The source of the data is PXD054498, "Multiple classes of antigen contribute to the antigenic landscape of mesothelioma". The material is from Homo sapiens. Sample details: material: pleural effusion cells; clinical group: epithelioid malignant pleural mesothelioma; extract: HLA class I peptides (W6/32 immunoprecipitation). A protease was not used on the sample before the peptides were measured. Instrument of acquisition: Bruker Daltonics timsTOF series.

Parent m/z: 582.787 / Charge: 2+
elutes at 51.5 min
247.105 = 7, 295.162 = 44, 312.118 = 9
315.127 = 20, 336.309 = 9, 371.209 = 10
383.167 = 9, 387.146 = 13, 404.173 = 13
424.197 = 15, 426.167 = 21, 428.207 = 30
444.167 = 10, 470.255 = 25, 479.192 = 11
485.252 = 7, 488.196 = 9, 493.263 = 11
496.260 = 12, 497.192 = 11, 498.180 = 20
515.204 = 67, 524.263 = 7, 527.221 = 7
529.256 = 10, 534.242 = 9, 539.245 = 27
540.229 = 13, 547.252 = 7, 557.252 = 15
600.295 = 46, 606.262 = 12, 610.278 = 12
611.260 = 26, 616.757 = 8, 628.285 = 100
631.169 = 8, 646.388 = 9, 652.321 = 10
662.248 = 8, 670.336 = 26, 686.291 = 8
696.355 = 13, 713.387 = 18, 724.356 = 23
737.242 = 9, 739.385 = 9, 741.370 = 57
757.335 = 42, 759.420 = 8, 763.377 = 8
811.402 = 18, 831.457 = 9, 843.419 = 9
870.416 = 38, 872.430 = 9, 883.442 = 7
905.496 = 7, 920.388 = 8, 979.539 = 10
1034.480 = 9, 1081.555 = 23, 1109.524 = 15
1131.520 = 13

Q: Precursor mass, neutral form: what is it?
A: 1163.559 Da, obtained as 2 × (m/z − 1.00728).

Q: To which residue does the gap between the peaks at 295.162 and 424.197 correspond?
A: The two peaks differ by 129.035; this matches glutamate (E), residue mass 129.043.

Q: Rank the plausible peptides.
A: AEADQIIEYL
Match probability: 99%
Alternatives: n/a

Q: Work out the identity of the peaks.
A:
* 295.16 = y2
* 315.13 = int ADQ
* 387.15 = b4
* 424.20 = y3
* 428.21 = int ADQI
* 444.17 = int EADQ
* 470.26 = int DQII
* 497.19 = b5-H2O
* 498.18 = b5-NH3
* 515.20 = b5
* 600.30 = a6
* 610.28 = b6-H2O
* 611.26 = b6-NH3
* 628.29 = b6
* 741.37 = b7
* 870.42 = b8

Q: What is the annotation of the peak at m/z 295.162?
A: m/z: 295.162 | Ion: y2 | Description: the last 2 residues (YL), charge 1+

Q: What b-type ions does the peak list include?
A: b4, b5, b6, b7 and b8.